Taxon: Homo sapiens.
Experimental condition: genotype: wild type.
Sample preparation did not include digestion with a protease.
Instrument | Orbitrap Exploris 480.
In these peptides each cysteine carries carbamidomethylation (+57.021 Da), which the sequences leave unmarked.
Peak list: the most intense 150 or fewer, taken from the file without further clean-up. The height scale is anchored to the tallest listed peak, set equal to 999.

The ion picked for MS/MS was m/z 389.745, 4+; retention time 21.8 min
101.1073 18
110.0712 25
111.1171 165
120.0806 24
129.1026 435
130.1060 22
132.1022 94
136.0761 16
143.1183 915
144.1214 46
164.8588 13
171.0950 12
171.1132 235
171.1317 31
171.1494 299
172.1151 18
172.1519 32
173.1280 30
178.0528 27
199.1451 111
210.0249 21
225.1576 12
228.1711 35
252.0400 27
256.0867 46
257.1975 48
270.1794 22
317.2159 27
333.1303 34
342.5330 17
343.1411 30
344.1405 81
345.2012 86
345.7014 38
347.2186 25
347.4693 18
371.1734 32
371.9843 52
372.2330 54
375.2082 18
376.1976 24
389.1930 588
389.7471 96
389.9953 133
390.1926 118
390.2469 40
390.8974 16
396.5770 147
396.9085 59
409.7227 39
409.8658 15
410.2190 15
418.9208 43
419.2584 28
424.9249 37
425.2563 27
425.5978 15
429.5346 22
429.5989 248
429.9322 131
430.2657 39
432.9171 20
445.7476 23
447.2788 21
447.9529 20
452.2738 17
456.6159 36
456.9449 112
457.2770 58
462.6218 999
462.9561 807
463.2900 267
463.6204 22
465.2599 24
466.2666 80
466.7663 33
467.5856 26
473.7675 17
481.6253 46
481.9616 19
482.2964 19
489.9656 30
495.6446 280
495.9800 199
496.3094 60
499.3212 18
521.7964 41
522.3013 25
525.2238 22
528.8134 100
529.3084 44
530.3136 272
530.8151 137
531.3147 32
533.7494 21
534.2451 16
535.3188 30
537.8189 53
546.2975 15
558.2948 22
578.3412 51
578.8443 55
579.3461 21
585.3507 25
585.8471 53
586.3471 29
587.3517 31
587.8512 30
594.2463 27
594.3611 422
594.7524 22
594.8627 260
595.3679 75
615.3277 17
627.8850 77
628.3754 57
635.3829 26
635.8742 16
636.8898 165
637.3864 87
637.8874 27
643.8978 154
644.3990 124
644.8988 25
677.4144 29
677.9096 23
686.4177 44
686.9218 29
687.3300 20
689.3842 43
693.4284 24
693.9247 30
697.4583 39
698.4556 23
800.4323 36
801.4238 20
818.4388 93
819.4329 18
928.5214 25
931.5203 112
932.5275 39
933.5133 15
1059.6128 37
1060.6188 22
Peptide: AVVVKKIETRDGKL (very strong, 99%)
Modified residues: none | Calculated monoisotopic mass: 1554.9457 Da | Cleavages seen: 10 of 13 | Protein match: Keratin, type II cytoskeletal 8 (KRT8, P05787) | Organism: Homo sapiens | Order not shown by the fragments: T9-D11, G12-K13
Peak labels: 101.1073 (imm K), 132.1022 (y1), 143.1183 (a2), 144.1214 (a2+i), 171.1132 (b2), 171.1494 (int(VV-CO)), 172.1151 (b2+i), 172.1519 (int(VV-CO)+i), 199.1451 (int(VV)), 228.1711 (int(VK)), 257.1975 (int(KK)), 270.1794 (b3), 317.2159 (y3), 345.2012 (y6^2), 345.7014 (y6^2+i), 347.2186 (y12^4), 347.4693 (y12^4+i), 371.9843 (y13^4), 372.2330 (y13^4+i), 389.7471 (precursor^4), 389.9953 (precursor^4+i), 390.2469 (precursor^4+2i), 396.5770 (y10^3), 396.9085 (y10^3+i), 409.7227 (y7^2), 429.5989 (y11^3), 429.9322 (y11^3+i), 430.2657 (y11^3+2i), 462.6218 (y12^3), 462.9561 (y12^3+i), 463.2900 (y12^3+2i), 463.6204 (y12^3+3i), 466.2666 (y8^2), 466.7663 (y8^2+i), 495.6446 (y13^3), 495.9800 (y13^3+i), 499.3212 (int(KKIE)), 521.7964 (y9-NH3^2), 522.3013 (y9-NH3^2+i), 530.3136 (y9^2), 530.8151 (y9^2+i), 531.3147 (y9^2+2i), 585.3507 (y10-H2O^2), 585.8471 (y10-NH3^2), 586.3471 (y10-NH3^2+i), 594.3611 (y10^2), 594.8627 (y10^2+i), 595.3679 (y10^2+2i), 635.3829 (y11-NH3^2), 643.8978 (y11^2), 644.3990 (y11^2+i), 644.8988 (y11^2+2i), 693.4284 (y12^2), 693.9247 (y12^2+i), 800.4323 (y7-H2O), 818.4388 (y7), 931.5203 (y8), 932.5275 (y8+i), 1059.6128 (y9), 1060.6188 (y9+i)